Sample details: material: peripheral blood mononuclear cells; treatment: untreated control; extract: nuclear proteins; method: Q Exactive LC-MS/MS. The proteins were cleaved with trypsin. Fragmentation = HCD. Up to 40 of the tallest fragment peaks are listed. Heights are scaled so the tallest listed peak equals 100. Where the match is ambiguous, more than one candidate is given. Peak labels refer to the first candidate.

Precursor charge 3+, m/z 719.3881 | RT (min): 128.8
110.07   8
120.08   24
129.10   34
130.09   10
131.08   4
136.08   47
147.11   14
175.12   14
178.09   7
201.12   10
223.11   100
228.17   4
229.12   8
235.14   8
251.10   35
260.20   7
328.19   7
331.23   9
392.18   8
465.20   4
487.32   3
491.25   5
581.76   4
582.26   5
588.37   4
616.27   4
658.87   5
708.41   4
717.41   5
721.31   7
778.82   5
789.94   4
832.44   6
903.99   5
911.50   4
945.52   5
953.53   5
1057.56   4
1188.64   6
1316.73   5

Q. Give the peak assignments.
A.
223.11  a2
136.08  Imm-Y
251.10  b2
129.10  y1-H2O
147.11  y1
130.09  y1-NH3
201.12  int DL-CO
331.23  y3
392.18  int DLY
229.12  int DL
328.19  int VDL
260.20  y2
1188.64  y11
832.44  y8
953.53  y17(2+)
945.52  y9
903.99  y16(2+)
1316.73  y12
491.25  int YVDL
717.41  y7
658.87  y12(2+)
789.94  y14(2+)
228.17  int VK
708.41  y13(2+)
588.37  y6
465.20  b4
487.32  y5

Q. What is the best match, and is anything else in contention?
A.
- SYVDLYVKDKLDETGVALK - secure, 99%

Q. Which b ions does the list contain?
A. b2 and b4.

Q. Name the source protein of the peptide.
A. DNA topoisomerase 2-beta (TOP2B, Q02880), residues 290 to 308.

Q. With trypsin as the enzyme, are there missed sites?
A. No cut occurred after K8 and K10, so the count is 2.

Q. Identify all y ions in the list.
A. y1, y2, y3, y5, y6, y7, y8, y9, y11, y12, y13, y14, y16 and y17.